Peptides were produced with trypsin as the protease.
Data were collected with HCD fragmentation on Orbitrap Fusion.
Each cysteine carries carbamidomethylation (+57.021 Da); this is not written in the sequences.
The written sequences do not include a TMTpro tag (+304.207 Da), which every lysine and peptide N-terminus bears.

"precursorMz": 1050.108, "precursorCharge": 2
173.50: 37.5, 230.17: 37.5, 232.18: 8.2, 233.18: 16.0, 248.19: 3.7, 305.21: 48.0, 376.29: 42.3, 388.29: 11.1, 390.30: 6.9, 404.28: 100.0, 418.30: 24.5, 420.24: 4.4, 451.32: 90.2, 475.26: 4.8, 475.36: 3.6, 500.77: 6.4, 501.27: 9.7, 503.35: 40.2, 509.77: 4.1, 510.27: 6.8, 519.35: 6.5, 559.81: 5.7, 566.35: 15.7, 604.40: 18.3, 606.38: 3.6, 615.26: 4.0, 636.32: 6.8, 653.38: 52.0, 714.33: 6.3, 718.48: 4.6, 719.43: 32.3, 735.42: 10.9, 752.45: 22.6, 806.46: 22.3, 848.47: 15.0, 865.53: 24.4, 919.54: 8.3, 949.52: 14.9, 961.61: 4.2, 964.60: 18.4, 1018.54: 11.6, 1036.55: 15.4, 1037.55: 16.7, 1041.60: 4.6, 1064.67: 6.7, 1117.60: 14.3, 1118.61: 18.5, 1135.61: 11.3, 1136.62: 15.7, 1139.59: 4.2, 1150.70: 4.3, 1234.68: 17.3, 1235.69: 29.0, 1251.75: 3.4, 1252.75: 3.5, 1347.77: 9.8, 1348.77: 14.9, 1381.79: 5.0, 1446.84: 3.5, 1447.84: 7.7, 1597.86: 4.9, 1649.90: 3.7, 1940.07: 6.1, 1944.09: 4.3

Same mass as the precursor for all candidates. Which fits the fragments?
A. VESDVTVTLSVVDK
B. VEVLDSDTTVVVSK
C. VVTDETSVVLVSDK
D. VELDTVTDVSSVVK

Best fit: C
Matching the b and y ions to the spectrum gives 6 for A, 3 for B, 19 for C and 3 for D.

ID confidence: almost certain, 99%
Peak assignments:
ion	m/z
y1	451.32
y2	566.35
y3	653.38
y4	752.45
y5	865.53
y6	964.60
y8	1150.70
y9	1251.75
b1	404.28
b2	503.35
b3	604.40
b4	719.43
b5	848.47
b6	949.52
b7	1036.55
b8	1135.61
b9	1234.68
b10	1347.77
b11	1446.84
y4-NH3	735.42
b7-H2O	1018.54
b8-H2O	1117.60
a1	376.29
a2	475.36
precursor-NH3^2+	1041.60
tag ion	305.21
b7 13C	1037.55
b8-H2O 13C	1118.61
b8 13C	1136.62
y9 13C	1252.75
b10 13C	1348.77